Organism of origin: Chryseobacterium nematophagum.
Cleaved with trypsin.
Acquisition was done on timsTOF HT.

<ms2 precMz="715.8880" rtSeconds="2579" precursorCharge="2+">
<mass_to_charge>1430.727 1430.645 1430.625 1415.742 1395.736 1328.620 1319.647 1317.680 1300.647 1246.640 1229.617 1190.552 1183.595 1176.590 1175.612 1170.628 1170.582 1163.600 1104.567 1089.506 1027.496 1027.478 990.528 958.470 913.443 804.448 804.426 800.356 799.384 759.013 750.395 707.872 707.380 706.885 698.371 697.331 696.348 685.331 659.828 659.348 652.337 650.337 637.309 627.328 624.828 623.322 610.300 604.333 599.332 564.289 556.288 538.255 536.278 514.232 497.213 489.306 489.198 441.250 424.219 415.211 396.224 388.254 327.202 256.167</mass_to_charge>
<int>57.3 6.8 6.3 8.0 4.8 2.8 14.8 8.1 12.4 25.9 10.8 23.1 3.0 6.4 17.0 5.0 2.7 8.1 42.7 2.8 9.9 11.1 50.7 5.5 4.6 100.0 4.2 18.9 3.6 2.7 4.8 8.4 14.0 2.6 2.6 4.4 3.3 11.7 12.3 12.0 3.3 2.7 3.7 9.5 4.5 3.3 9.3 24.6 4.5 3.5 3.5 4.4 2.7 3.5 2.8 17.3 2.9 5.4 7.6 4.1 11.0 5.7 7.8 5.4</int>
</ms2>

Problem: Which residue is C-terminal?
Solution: Lysine (K).

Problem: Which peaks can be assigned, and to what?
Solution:
388.254 y4
489.306 y5
604.333 y6
804.448 y8
990.528 y9
1104.567 y10
1175.612 y11
1246.640 y12
1317.680 y13
659.348 y13 2+
256.167 b3
327.202 b4
441.250 b5
627.328 b6
1229.617 y12-NH3
1300.647 y13-NH3
650.337 y13-H2O 2+
424.219 b5-NH3
610.300 b6-NH3
696.348 b7-H2O
697.331 b7-NH3
599.332 a6
706.885 prec-H2O 2+
707.380 prec-NH3 2+

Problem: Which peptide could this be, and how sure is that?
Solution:
- IAAANWSIDTGALK, 99%